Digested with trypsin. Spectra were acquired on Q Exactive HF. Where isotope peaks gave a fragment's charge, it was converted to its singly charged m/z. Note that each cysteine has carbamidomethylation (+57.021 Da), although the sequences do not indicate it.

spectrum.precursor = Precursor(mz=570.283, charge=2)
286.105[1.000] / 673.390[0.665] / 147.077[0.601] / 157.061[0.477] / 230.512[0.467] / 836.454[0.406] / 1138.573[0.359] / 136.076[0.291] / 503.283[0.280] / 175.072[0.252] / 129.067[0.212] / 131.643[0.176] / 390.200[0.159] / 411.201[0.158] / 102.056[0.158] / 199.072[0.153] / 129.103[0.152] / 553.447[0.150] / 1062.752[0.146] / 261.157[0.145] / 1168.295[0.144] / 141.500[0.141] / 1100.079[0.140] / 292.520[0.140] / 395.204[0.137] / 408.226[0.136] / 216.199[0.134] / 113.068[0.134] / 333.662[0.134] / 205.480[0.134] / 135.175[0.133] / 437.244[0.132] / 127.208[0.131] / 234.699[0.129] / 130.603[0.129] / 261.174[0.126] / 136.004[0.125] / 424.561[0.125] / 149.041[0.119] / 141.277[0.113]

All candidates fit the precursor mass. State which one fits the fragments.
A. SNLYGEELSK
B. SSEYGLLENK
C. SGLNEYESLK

Option B: SSEYGLLENK. For the b and y ions, the match counts are 0 for A, 6 for B and 0 for C.

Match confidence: 99%
Peaks accounted for:
m/z 261.157: y2
m/z 390.200: y3
m/z 503.283: y4
m/z 673.390: y6
m/z 836.454: y7
m/z 175.072: b2
m/z 129.103: y1-H2O
m/z 157.061: b2-H2O
m/z 286.105: b3-H2O
m/z 147.077: a2
m/z 102.056: immonium E
m/z 136.076: immonium Y